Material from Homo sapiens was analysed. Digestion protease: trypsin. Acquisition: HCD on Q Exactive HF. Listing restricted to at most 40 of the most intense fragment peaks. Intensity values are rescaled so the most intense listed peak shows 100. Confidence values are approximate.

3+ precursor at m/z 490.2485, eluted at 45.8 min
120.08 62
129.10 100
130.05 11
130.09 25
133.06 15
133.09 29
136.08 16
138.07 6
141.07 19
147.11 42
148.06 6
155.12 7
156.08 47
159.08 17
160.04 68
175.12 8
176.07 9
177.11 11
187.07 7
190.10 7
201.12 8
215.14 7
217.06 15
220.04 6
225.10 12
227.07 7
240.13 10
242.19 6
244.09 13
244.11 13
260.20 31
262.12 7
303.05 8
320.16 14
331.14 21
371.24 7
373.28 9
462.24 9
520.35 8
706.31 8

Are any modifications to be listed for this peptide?
Nope.

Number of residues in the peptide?
It contains 12 residues.

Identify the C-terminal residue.
Lysine [K].

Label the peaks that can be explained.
{"147.11": "y_1 +K", "260.20": "y_2 +L", "373.28": "y_3 +I", "520.35": "y_4 +F", "187.07": "b_2 +GE", "462.24": "b_4 +KF", "706.31": "b_6 +ED", "129.10": "y_1-H2O", "130.09": "y_1-NH3", "242.19": "y_2-H2O", "159.08": "a_2", "120.08": "imm F"}

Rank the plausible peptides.
GEKFEDENFILK [very high, 99%]

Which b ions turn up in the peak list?
b2, b4 and b6.

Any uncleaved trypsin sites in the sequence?
The enzyme failed to cut after K3, giving a count of 1.

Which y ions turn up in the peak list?
y1, y2, y3 and y4.